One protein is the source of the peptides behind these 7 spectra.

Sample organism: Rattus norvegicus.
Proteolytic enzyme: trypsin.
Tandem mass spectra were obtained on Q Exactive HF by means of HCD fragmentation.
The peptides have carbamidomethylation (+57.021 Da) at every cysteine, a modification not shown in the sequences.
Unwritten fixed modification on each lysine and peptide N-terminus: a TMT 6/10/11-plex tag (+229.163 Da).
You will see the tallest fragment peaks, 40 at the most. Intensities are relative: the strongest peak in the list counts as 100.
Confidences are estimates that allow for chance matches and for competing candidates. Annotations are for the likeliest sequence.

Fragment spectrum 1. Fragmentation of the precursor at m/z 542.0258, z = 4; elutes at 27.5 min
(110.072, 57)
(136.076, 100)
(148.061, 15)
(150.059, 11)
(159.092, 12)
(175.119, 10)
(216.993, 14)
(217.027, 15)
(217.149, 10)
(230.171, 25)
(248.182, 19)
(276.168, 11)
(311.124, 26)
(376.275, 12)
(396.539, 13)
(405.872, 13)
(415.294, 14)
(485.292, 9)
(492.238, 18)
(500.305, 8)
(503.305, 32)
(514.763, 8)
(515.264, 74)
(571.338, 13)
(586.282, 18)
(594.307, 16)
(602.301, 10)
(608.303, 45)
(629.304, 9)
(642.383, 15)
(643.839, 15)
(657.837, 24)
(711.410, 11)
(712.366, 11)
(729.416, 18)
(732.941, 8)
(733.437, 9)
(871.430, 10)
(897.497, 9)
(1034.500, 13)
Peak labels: 175.12 -> y(1), 276.17 -> y(2), 629.30 -> y(5), 871.43 -> y(7), 1034.50 -> y(8), 586.28 -> y(9)(2+), 503.31 -> b(3), 712.37 -> b(11)(2+), 485.29 -> b(3)-H2O, 515.26 -> internal TLHY, 110.07 -> H immonium, 136.08 -> Y immonium, 230.17 -> intact tag
Candidates: {"VSSYGGTLHYELHSETR": "high"}

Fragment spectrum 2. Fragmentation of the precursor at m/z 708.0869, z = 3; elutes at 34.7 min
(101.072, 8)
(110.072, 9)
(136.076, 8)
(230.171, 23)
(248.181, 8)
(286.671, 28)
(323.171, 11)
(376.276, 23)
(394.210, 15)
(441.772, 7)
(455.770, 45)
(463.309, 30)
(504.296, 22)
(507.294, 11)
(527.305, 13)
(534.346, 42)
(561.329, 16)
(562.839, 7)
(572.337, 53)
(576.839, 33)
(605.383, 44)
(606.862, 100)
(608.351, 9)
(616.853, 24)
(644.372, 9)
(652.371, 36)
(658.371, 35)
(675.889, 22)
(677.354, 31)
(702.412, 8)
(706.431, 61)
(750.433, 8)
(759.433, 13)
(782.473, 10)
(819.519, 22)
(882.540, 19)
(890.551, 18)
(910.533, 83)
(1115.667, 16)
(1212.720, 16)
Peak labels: 376.28 -> y(1), 463.31 -> y(2), 534.35 -> y(3), 605.38 -> y(4), 706.43 -> y(5), 819.52 -> y(6), 890.55 -> y(7), 1115.67 -> y(9), 1212.72 -> y(10), 606.86 -> y(10)(2+), 572.34 -> b(3), 286.67 -> b(3)(2+), 782.47 -> b(5), 910.53 -> b(6), 455.77 -> b(6)(2+), 504.30 -> b(7)(2+), 616.85 -> b(9)(2+), 652.37 -> b(10)(2+), 759.43 -> b(12)(2+), 750.43 -> b(12)-H2O(2+), 882.54 -> a(6), 702.41 -> prec-NH3(3+), 323.17 -> internal QPP, 394.21 -> internal PPQA, 507.29 -> internal PPQAL, 101.07 -> Q immonium, 230.17 -> intact tag
Candidates: {"RADPLQPPQALTAASK": "high"}

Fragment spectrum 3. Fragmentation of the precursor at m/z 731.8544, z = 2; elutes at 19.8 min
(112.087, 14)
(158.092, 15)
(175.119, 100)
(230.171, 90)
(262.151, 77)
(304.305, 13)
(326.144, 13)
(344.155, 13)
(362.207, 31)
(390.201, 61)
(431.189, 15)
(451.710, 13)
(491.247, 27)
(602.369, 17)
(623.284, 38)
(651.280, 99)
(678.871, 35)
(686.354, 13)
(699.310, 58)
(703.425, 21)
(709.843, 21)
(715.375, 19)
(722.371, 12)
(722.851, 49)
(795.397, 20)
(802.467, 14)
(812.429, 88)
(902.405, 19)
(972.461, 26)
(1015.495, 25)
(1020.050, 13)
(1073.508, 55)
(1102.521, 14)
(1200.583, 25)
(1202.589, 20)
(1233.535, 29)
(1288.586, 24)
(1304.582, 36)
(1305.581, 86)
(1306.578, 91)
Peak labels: 175.12 -> y(1), 715.38 -> y(7), 812.43 -> y(8), 972.46 -> y(9), 1073.51 -> y(10), 390.20 -> b(1), 491.25 -> b(2), 651.28 -> b(3), 902.41 -> b(6), 1015.50 -> b(7), 1102.52 -> b(8), 1288.59 -> b(10), 158.09 -> y(1)-NH3, 344.16 -> y(3)-NH3, 431.19 -> y(4)-NH3, 795.40 -> y(8)-NH3, 362.21 -> a(1), 623.28 -> a(3), 722.85 -> prec-H2O(2+), 112.09 -> R-NH3 immonium, 230.17 -> intact tag
Candidates: {"CTCPPGLSGER": "high"}

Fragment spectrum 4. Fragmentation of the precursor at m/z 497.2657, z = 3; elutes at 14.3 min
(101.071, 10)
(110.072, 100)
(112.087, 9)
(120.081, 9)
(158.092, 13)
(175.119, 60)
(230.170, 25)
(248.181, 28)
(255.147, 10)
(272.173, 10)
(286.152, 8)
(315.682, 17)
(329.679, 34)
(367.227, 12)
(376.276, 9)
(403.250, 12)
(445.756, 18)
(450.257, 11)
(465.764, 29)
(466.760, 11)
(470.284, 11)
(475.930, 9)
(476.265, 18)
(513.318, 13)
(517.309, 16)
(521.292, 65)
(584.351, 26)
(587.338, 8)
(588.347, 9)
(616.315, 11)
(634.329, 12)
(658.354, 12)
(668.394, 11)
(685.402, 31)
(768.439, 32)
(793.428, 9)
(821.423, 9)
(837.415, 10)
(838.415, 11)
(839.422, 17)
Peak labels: 175.12 -> y(1), 272.17 -> y(2), 513.32 -> y(4), 584.35 -> y(5), 685.40 -> y(6), 450.26 -> b(2), 521.29 -> b(3), 658.35 -> b(4), 329.68 -> b(4)(2+), 158.09 -> y(1)-NH3, 255.15 -> y(2)-NH3, 768.44 -> y(7)-CH4SO, 475.93 -> prec-CH4SO(3+), 101.07 -> Q immonium, 110.07 -> H immonium, 112.09 -> R-NH3 immonium, 230.17 -> intact tag
Candidates: {"GYAHM(+15.99)TAIQPR": "high"}

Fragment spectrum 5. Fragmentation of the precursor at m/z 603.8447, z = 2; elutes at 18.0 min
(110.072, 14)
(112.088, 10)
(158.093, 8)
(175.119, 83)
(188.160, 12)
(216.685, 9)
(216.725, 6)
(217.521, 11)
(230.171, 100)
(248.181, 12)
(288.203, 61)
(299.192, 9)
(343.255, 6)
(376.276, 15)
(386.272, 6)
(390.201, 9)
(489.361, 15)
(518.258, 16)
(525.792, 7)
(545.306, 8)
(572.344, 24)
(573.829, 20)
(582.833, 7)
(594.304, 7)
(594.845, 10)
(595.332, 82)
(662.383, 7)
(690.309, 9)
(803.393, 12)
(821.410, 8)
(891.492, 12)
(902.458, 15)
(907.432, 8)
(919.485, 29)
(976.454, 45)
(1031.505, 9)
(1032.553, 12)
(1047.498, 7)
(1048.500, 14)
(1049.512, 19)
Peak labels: 175.12 -> y(1), 288.20 -> y(2), 545.31 -> y(4), 821.41 -> y(6), 386.27 -> b(1), 662.38 -> b(3), 919.49 -> b(5), 158.09 -> y(1)-NH3, 902.46 -> b(5)-NH3, 891.49 -> a(5), 595.33 -> prec-NH3(2+), 112.09 -> R-NH3 immonium, 230.17 -> intact tag
Candidates: {"RFEQELR": "fairly high"}

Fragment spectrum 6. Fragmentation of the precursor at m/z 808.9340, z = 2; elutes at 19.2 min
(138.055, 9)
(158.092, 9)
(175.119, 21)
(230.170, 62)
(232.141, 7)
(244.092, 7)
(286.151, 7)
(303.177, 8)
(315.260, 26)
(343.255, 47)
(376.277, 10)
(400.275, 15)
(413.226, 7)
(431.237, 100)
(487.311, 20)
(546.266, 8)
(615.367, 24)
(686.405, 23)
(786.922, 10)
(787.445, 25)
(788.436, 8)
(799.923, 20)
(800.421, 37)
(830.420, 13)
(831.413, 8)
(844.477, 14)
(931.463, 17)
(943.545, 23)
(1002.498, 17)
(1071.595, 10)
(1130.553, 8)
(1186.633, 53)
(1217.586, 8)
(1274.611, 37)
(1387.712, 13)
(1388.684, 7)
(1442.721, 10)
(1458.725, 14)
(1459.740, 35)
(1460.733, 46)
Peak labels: 175.12 -> y(1), 232.14 -> y(2), 303.18 -> y(3), 431.24 -> y(4), 546.27 -> y(5), 830.42 -> y(8), 931.46 -> y(9), 1002.50 -> y(10), 1130.55 -> y(11), 1217.59 -> y(12), 1274.61 -> y(13), 343.26 -> b(1), 400.28 -> b(2), 487.31 -> b(3), 615.37 -> b(4), 686.41 -> b(5), 787.45 -> b(6), 844.48 -> b(7), 943.55 -> b(8), 1071.60 -> b(9), 1186.63 -> b(10), 158.09 -> y(1)-NH3, 286.15 -> y(3)-NH3, 413.23 -> y(4)-H2O, 315.26 -> a(1), 799.92 -> prec-H2O(2+), 800.42 -> prec-NH3(2+), 244.09 -> internal QD, 230.17 -> intact tag
Candidates: {"LGSQATGVQDQAGR": "high"}

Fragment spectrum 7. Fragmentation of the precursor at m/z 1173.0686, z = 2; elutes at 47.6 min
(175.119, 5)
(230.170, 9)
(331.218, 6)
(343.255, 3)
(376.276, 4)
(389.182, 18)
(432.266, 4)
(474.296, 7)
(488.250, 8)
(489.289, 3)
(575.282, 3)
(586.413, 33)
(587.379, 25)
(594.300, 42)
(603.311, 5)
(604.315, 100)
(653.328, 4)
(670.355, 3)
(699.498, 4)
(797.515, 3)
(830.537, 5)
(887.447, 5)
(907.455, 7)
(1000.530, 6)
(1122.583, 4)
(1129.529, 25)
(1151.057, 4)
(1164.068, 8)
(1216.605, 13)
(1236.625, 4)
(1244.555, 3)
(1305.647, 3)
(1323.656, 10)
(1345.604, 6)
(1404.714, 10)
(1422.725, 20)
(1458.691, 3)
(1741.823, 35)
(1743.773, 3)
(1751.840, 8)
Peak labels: 175.12 -> y(1), 594.30 -> y(6), 1129.53 -> y(11), 1244.56 -> y(12), 1345.60 -> y(13), 1458.69 -> y(14), 1741.82 -> y(16), 331.22 -> b(1), 432.27 -> b(2), 489.29 -> b(3), 604.32 -> b(4), 887.45 -> b(6), 1000.53 -> b(7), 1216.61 -> b(9), 1751.84 -> b(14), 1164.07 -> prec-H2O(2+), 230.17 -> intact tag
Candidates: {"TTGDPWLTDGSYLDGSGFAR": "high"}

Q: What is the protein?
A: Laminin subunit alpha-5 (Lama5, F1MAN8).